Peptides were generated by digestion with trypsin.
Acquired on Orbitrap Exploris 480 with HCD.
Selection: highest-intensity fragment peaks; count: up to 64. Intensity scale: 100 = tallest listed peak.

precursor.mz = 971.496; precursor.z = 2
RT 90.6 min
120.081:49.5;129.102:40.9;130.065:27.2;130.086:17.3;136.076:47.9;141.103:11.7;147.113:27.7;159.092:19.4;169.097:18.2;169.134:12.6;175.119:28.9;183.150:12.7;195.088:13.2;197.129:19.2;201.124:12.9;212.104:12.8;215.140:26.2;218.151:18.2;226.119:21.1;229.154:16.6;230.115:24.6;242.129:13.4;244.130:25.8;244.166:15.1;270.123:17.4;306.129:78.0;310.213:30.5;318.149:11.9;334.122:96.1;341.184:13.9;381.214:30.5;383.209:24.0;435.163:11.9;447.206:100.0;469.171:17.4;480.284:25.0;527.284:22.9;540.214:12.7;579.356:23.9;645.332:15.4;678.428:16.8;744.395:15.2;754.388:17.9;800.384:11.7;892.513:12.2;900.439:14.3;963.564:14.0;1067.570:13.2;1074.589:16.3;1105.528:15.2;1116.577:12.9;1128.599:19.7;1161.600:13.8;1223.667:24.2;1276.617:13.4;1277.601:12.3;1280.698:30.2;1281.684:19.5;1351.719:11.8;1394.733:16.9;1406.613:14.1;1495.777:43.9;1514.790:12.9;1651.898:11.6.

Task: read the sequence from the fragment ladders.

The neutral mass is 1940.977 Da for the 2+ precursor at m/z 971.496.

y series, reading in from the C-terminus, initial value water plus a proton (19.018):
y1 147.113: +128.095 = K
y2 218.151: +71.038 = A
y3 381.214: +163.063 = Y
y4 480.284: +99.070 = V
y5 579.356: +99.072 = V
y6 678.428: +99.072 = V
y8 892.513: +214.085 = tentatively D + V, order unknown
y9 963.564: +71.051 = A
y11 1223.667: +260.103 = tentatively E + M, or L/I + M(+15.99), or P + Y, order unknown
y12 1280.698: +57.031 = G
y13 1394.733: +114.035 = N
y14 1495.777: +101.044 = T
Final y -> MH+: 446.21 = a gap, left open

From a start of one proton (1.007), the b ions read from the N-terminal end:
b2 334.122: +333.115 = tentatively M(+15.99) + W, order unknown
b3 447.206: +113.084 = L/I

The steps fix (333.115 Da)LTNG(260.103 Da)A(214.085 Da)VVVYAK, where a mass stands for residues that they leave open. L is written for L/I.

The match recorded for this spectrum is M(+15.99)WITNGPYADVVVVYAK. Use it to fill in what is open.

333.115: M(+15.99)W, 333.115 by calculation
260.103: PY, 260.116 by calculation
214.085: DV, 214.095 by calculation
Peptide mass: 1940.971 Da (calculated).

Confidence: almost certain, 99%
Interpreted peaks: 147.113 -> y1, 218.151 -> y2, 381.214 -> y3, 480.284 -> y4, 579.356 -> y5, 678.428 -> y6, 892.513 -> y8, 963.564 -> y9, 1223.667 -> y11, 1280.698 -> y12, 1394.733 -> y13, 1495.777 -> y14, 334.122 -> b2, 447.206 -> b3, 129.102 -> y1-H2O, 130.086 -> y1-NH3, 201.124 -> y2-NH3, 270.123 -> b2-CH4SO, 383.209 -> b3-CH4SO, 306.129 -> a2, 197.129 -> internal IT-H2O, 215.140 -> internal IT, 136.076 -> Y immonium, 159.092 -> W immonium